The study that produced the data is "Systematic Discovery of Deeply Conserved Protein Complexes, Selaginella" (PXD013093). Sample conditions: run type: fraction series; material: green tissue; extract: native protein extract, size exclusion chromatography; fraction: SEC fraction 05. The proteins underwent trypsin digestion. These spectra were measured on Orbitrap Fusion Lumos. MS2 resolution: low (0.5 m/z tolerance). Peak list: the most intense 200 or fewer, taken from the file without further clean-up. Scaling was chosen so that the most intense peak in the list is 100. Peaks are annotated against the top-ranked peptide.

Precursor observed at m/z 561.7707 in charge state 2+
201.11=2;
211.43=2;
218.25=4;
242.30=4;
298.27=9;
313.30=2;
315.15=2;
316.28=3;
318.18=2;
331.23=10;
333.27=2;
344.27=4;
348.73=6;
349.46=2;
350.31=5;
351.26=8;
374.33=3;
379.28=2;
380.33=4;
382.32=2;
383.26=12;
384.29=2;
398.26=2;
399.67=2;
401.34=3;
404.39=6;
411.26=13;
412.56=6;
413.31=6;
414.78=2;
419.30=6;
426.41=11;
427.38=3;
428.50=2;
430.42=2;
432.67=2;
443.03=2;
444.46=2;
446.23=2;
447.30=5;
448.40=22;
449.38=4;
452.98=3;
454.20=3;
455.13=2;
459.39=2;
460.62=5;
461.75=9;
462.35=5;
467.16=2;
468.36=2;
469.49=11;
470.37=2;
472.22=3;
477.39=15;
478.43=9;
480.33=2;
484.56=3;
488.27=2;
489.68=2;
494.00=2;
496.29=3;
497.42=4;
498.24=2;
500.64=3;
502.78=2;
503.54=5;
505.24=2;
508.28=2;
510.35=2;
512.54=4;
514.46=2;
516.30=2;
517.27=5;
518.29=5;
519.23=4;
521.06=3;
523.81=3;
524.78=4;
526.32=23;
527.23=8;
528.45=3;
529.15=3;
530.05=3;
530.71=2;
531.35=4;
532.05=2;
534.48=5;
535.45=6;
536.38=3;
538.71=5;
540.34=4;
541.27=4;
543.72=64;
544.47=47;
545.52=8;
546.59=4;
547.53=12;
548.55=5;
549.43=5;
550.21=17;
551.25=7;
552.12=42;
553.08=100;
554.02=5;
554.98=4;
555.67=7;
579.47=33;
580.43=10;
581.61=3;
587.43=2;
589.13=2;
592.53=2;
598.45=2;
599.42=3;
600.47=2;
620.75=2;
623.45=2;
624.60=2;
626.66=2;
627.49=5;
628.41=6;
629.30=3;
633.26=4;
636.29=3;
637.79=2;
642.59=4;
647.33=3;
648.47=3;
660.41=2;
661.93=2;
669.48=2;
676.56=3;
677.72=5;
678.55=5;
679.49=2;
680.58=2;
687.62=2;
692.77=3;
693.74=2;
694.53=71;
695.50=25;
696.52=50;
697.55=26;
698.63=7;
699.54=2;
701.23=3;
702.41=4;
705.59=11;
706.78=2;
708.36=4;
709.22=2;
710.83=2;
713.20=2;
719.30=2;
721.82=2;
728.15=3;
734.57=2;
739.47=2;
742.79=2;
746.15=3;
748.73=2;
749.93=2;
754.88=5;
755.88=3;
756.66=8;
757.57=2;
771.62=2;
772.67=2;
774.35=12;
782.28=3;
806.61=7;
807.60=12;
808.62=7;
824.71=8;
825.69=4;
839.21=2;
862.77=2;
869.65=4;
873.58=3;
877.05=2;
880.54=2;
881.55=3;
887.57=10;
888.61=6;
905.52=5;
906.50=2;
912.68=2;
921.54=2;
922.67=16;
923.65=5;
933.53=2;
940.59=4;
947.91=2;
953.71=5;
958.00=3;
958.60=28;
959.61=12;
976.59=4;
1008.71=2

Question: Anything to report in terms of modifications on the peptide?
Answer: Yes; oxidation on M7.

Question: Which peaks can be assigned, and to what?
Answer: 218.25 -> y2+ | 478.43 -> y4+ | 579.47 -> y5+ | 694.53 -> y6+ | 807.60 -> y7+ | 922.67 -> y8+ | 316.28 -> b3+ | 905.52 -> b8+ | 298.27 -> b3-H2O+ | 411.26 -> b4-H2O+ | 526.32 -> b5-H2O+ | 887.57 -> b8-H2O+ | 958.60 -> b9-H2O+ | 401.34 -> a4+ | 553.08 -> prec-H2O++ | 527.23 -> b5-H2O+ isotope | 580.43 -> y5+ isotope | 695.50 -> y6+ isotope | 808.62 -> y7+ isotope | 888.61 -> b8-H2O+ isotope | 906.50 -> b8+ isotope | 923.65 -> y8+ isotope | 959.61 -> b9-H2O+ isotope

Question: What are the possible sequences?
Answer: EADLDTM(+15.99)LAK, 99%